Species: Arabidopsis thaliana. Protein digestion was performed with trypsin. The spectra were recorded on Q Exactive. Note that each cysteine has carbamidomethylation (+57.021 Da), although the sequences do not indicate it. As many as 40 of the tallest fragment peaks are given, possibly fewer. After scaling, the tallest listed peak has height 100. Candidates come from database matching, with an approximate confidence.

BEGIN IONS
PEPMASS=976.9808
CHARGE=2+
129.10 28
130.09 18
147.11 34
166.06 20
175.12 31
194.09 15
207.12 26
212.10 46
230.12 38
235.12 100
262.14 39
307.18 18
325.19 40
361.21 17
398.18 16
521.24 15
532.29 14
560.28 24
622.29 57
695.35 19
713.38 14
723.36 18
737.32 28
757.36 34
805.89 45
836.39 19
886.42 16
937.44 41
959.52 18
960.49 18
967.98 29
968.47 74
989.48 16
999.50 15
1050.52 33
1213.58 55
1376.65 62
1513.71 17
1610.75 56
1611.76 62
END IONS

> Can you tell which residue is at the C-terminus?
Residue: lysine (K).

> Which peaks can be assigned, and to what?
PH internal = 235.12, precursor-NH3^2 = 968.47, y11 = 1376.65, y13 iso1 = 1611.76, y5 = 622.29, y13 = 1610.75, y10 = 1213.58, b2-H2O = 212.10, y13^2 = 805.89, y8 = 937.44, b3-H2O = 325.19, y2 = 262.14, b2 = 230.12, y1 = 147.11, y12^2 = 757.36, y9 = 1050.52, precursor-H2O^2 = 967.98, y6 = 737.32, y1-H2O = 129.10, PH-CO internal = 207.12, b5-NH3 = 560.28, y7 = 836.39, b6-NH3 = 723.36, y1-NH3 = 130.09, y3 = 361.21, y12 = 1513.71, b7-NH3 = 886.42, PHY internal = 398.18, y4 = 521.24, b8-NH3 = 999.50

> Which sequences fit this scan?
QTIPHYYLTVDTCVDK [99%]

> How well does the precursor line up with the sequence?
We calculate m/z 976.9748, so the error is +6.2 ppm.

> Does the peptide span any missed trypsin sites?
Count: 0.

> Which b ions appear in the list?
b2.